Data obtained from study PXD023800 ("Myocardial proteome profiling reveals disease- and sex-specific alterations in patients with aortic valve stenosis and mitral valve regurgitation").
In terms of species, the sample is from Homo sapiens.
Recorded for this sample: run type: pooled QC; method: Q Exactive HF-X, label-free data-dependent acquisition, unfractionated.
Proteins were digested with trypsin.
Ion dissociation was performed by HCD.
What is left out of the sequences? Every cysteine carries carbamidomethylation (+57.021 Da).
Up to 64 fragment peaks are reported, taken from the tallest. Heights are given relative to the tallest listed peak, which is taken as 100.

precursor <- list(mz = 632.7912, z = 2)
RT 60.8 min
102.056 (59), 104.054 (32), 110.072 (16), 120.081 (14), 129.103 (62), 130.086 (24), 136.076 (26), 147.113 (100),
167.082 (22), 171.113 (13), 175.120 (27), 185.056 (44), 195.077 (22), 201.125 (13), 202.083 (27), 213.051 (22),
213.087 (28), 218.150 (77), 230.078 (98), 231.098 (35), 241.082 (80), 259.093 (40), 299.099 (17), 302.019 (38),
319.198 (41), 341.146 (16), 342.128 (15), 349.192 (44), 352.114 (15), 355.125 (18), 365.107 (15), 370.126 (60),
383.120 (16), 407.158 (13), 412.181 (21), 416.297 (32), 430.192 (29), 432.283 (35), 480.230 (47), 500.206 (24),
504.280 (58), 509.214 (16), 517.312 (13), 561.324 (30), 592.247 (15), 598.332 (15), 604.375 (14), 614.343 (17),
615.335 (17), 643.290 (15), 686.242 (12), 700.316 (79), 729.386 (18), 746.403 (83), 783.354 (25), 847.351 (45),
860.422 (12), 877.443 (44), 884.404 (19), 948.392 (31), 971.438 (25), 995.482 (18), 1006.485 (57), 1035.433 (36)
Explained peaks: {"147.113": "y1+ +K", "218.150": "y2+ +A", "319.198": "y3+ +T", "432.283": "y4+ +L", "561.324": "y5+ +E", "746.403": "y7+ +NA", "877.443": "y8+ +M", "1006.485": "y9+ +E", "259.093": "b2+ +EE", "129.103": "y1-H2O+", "130.086": "y1-NH3+", "201.125": "y2-NH3+", "615.335": "y6-NH3+", "729.386": "y7-NH3+", "860.422": "y8-NH3+", "241.082": "b2-H2O+", "370.126": "b3-H2O+", "686.242": "b6-H2O+", "102.056": "a1+", "231.098": "a2+", "104.054": "imm M"}
Top candidate: EEEMNAELTAK
P(correct): 0.99
Molecular formula: C51H85N13O22S; Theoretical neutral mass: 1263.5653 Da; Intensity explained: 45%; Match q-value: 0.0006; Observed mass: 1263.568 Da; Peptide ends: one end was not made by the enzyme; Order not shown by the fragments: N5-A6